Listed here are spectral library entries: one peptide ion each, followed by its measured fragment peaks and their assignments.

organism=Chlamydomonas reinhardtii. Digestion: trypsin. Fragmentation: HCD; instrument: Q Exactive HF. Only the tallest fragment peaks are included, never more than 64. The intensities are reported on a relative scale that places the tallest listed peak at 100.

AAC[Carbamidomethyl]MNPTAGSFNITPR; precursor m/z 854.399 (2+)
104.053 : 7 immonium M
109.029 : 5
110.072 : 6
127.040 : 11
129.092 : 6
129.103 : 9
133.043 : 47 immonium C(cam)
143.082 : 6 b_2
145.050 : 14
147.102 : 64
147.113 : 8
171.114 : 8
175.119 : 9 y_1
183.065 : 16
201.075 : 10
203.127 : 6
205.143 : 5
212.103 : 17 int. NP
213.111 : 6
216.079 : 8
219.086 : 13
224.758 : 9
232.075 : 6 int. AC[Carbamidomethyl]
255.122 : 16
264.083 : 9 int. C[Carbamidomethyl]M-CO
272.172 : 16 y_2
273.133 : 6
291.144 : 12
292.078 : 15 int. C[Carbamidomethyl]M
299.172 : 8
303.112 : 68 b_3
309.103 : 6
327.237 : 6
343.143 : 12 int. MNP
347.169 : 6
355.236 : 7
372.133 : 8
373.220 : 20 y_3
406.122 : 20 int. C[Carbamidomethyl]MN
412.168 : 6
483.294 : 14
501.341 : 8
531.182 : 5
548.197 : 7 b_5
568.389 : 6
580.809 : 5 y_11++
596.374 : 10
747.419 : 6 y_6
752.368 : 5
771.854 : 5
834.444 : 5 y_7
891.473 : 29 y_8
892.463 : 11
962.500 : 18 y_9
980.505 : 5
1024.448 : 5
1063.539 : 13 y_10
1142.589 : 8 y_11-H2O
1143.585 : 10 y_11-NH3
1160.606 : 100 y_11
1161.391 : 6
1274.632 : 18 y_12
1405.679 : 11 y_13
1763.116 : 6
Confidence: confident, 99%

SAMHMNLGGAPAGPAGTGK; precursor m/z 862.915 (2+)
110.071 : 82 immonium H
127.039 : 16
129.102 : 28 y_1-H2O
145.050 : 36
147.101 : 81
163.060 : 30
175.119 : 19
192.827 : 15
201.075 : 18
204.134 : 36 y_2
226.119 : 26 int. GAP
268.463 : 17
269.108 : 33
297.798 : 16
362.199 : 30 y_4
365.135 : 20
377.741 : 19
399.180 : 39 a_4
417.221 : 23
427.175 : 74 b_4
451.231 : 19
461.053 : 19
482.219 : 30
491.067 : 65
530.294 : 40 y_6
535.093 : 84
558.215 : 48 b_5
565.102 : 45
587.314 : 42 y_7
602.855 : 16
644.733 : 17
662.393 : 26
672.249 : 30 b_6
709.766 : 16
715.436 : 19
718.352 : 19 y_16++
754.374 : 19
755.406 : 100 y_9
785.328 : 24 b_7
826.592 : 19
844.369 : 32
940.481 : 66 y_12
970.409 : 30 b_10
1167.598 : 25 y_14
1168.607 : 31 y_14 iso1
1298.639 : 26 y_15
Confidence: confident, 99%

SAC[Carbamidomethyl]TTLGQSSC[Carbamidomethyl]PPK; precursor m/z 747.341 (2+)
101.072 : 12 immonium Q
115.087 : 12
127.039 : 34
129.102 : 56 y_1-H2O
131.082 : 13 a_2
133.043 : 48 immonium C(cam)
143.082 : 22
145.049 : 59
147.102 : 66
147.113 : 31 y_1
159.077 : 16 b_2
163.060 : 25
171.077 : 13
175.120 : 44
183.065 : 28
195.088 : 14
216.098 : 19
219.087 : 19
224.756 : 12
227.102 : 13
228.135 : 18
244.166 : 23 y_2
254.151 : 18
260.197 : 14
262.152 : 46
273.136 : 11
278.154 : 14
289.129 : 28
291.144 : 11
301.187 : 46
307.144 : 18
319.108 : 14 b_3
325.114 : 18
327.202 : 13
328.206 : 20
341.218 : 100 y_3
345.123 : 13
347.171 : 13
357.176 : 48
383.194 : 14
428.217 : 11
470.268 : 15
471.218 : 46
488.240 : 17
501.307 : 57
503.312 : 50
591.804 : 37
675.311 : 19 y_6
717.368 : 14
718.370 : 19
729.421 : 11
730.390 : 20
742.342 : 29
788.459 : 20
858.448 : 16
860.393 : 58 y_8
949.954 : 23
973.485 : 22 y_9
987.483 : 11
1060.460 : 12
1074.525 : 20 y_10
1182.605 : 11
1365.633 : 13
1366.628 : 14
Confidence: confident, 99%

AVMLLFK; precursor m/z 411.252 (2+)
101.060 : 11
101.071 : 19
110.072 : 27
115.051 : 13
120.081 : 30 immonium F
129.091 : 20
131.070 : 24
136.579 : 11
141.102 : 16
143.118 : 100 a_2
147.101 : 35
147.112 : 15 y_1
151.060 : 16
163.566 : 11
169.097 : 13
171.113 : 20 b_2
173.129 : 34
175.120 : 28
186.123 : 17
187.087 : 25
197.129 : 13
201.124 : 26
217.137 : 14
245.132 : 16
246.123 : 33
294.180 : 33 y_2
297.156 : 17
312.176 : 17
313.074 : 14
358.217 : 19 int. MLL
376.086 : 19
397.086 : 19
407.267 : 15 y_3
520.350 : 16 y_4
651.387 : 23 y_5
655.567 : 13
761.416 : 23
Confidence: confident, 98%